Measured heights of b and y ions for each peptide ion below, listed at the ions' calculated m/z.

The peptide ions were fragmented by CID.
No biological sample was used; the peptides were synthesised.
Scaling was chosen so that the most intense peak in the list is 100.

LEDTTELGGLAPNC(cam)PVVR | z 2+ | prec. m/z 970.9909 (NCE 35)
274.187	1	y2+
358.161	1	b3+
373.256	1	y3+
459.209	1	b4+
470.309	5	y4+
513.282	1	y9++
541.792	1	y10++
560.256	1	b5+
570.303	1	y11++
630.339	4	y5+
689.299	3	b6+
691.366	1	y13++
741.890	1	y14++
744.382	1	y6+
792.414	1	y15++
802.383	5	b7+
841.435	100	y7+
849.928	1	y16++
859.404	4	b8+
912.472	52	y8+
914.449	2	y17++
916.426	5	b9+
1025.556	5	y9+
1029.510	19	b10+
1082.578	27	y10+
1100.547	38	b11+
1139.599	23	y11+
1197.600	1	b12+
1252.683	8	y12+
1311.643	1	b13+
1381.726	3	y13+
1471.673	4	b14+
1482.773	1	y14+
1568.726	1	b15+
1583.821	1	y15+
1667.795	1	b16+
1698.848	1	y16+
1766.863	3	b17+

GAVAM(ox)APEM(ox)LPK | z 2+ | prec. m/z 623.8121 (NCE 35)
228.134	7	b3+
244.166	18	y2+
299.171	11	b4+
357.250	7	y3+
365.694	1	y6++
401.212	2	y7++
446.207	33	b5+
474.730	10	y8++
504.285	5	y4+
510.249	58	y9++
517.244	49	b6+
559.783	30	y10++
595.301	1	y11++
633.328	2	y5+
730.380	100	y6+
743.339	3	b8+
801.417	75	y7+
890.375	11	b9+
948.453	39	y8+
1003.459	45	b10+
1019.490	19	y9+
1100.511	2	b11+
1118.558	1	y10+

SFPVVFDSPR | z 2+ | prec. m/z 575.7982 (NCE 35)
175.119	1	y1+
235.108	3	b2+
272.172	3	y2+
311.153	1	y5++
332.160	2	b3+
359.204	10	y3+
410.222	1	y7++
431.229	2	b4+
458.748	100	y8++
474.231	3	y4+
530.297	7	b5+
532.282	10	y9++
621.299	8	y5+
677.366	2	b6+
720.367	6	y6+
792.393	34	b7+
819.436	2	y7+
879.425	1	b8+
916.489	11	y8+
976.477	1	b9+
1063.557	1	y9+

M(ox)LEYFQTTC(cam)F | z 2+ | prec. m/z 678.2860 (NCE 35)
261.127	7	b2+
326.117	50	y2+
390.169	20	b3+
427.165	30	y3+
528.212	90	y4+
553.233	29	b4+
656.271	77	y5+
700.301	46	b5+
803.339	31	y6+
828.360	100	b6+
929.407	38	b7+
966.403	22	y7+
1030.455	48	b8+
1095.445	2	y8+
1190.486	24	b9+
1208.529	1	y9+

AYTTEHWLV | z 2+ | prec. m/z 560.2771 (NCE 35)
231.170	5	y2+
235.108	11	b2+
336.155	7	b3+
342.179	1	y5++
352.156	1	b6++
417.250	3	y3+
437.203	2	b4+
443.227	26	y7++
445.196	5	b7++
501.738	100	b8++
524.759	7	y8++
554.309	3	y4+
566.246	1	b5+
683.351	4	y5+
703.305	4	b6+
784.399	9	y6+
885.446	30	y7+
889.384	11	b7+
1002.468	71	b8+
1048.510	1	y8+